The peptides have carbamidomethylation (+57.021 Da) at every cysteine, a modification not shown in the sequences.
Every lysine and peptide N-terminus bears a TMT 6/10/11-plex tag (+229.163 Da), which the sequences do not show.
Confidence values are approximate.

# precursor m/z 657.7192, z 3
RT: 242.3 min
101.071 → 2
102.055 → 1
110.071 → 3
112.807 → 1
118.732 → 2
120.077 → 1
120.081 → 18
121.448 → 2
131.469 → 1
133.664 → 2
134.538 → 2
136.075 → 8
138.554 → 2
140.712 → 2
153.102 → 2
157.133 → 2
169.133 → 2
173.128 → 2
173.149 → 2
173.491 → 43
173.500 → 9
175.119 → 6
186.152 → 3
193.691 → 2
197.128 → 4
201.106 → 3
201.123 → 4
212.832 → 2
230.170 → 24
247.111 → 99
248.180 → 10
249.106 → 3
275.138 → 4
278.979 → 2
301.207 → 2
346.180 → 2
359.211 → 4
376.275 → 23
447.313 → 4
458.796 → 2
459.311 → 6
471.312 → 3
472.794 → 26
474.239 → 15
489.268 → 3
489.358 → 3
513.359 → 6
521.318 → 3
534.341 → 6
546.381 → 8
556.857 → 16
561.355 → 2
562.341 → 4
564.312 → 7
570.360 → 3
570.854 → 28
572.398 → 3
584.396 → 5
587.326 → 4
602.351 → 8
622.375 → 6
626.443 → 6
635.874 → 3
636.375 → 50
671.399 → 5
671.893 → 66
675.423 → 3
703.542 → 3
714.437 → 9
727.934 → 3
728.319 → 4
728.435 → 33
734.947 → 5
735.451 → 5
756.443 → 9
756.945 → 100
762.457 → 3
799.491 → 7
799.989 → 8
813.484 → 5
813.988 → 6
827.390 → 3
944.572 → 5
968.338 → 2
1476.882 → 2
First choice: EDIKPVMALGIVPM 99%
Chemical formula: C84[13C]8H157N17[15N]2O23S2
Calculated monoisotopic mass: 1970.1350 Da
Explained intensity: 59%
Cleavages seen: 12 of 13
Neutral mass: 1970.136 Da
Peaks accounted for: 247.111 -> y_2, 346.180 -> y_3, 359.211 -> b_1, 474.239 -> b_2, 587.326 -> b_3, 944.572 -> b_4, 472.794 -> b_4²⁺, 521.318 -> b_5²⁺, 570.854 -> b_6²⁺, 636.375 -> b_7²⁺, 671.893 -> b_8²⁺, 728.435 -> b_9²⁺, 756.945 -> b_10²⁺, 813.484 -> b_11²⁺, 562.341 -> b_6-NH3²⁺, 169.133 -> int PV-CO, 197.128 -> int PV, 102.055 -> imm(E), 230.170 -> cleaved tag, 813.988 -> b_11²⁺+i

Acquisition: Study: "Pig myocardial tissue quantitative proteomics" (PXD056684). The sample originates from Sus scrofa domesticus. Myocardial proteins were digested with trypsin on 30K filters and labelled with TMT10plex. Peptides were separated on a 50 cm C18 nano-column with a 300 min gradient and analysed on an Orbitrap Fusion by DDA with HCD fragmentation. Recorded for this sample: strain: Large White; material: myocardial tissue. Enzyme used for proteolysis: trypsin. Data were collected with HCD fragmentation on Orbitrap Fusion.